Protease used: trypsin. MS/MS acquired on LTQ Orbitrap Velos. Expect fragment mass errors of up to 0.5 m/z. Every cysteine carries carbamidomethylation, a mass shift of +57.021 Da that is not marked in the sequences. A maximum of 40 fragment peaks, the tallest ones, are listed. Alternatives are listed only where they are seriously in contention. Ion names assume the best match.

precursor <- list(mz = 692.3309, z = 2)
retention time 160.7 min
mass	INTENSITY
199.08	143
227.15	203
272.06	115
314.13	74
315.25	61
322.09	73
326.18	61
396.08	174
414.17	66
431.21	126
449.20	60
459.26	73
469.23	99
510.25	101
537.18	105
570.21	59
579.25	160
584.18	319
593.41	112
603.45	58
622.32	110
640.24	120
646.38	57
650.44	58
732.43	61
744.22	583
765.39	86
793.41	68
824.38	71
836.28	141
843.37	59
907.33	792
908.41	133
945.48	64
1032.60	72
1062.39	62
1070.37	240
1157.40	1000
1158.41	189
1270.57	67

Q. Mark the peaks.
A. y2 322.09; y3 469.23; y4 584.18; y5 744.22; y6 907.33; y7 1070.37; y8 1157.40; y8++ 579.25; y9 1270.57; b2 227.15; b3 314.13; b5 640.24; b8 1062.39; y8-H2O++ 570.21; b4-H2O 459.26; b5-H2O 622.32; a2 199.08; a4 449.20; y6 M+1 908.41; y8 M+1 1158.41

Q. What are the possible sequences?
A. LLSYYCDFFR
Posterior probability: 99%

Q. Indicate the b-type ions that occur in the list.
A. b2, b3, b5 and b8.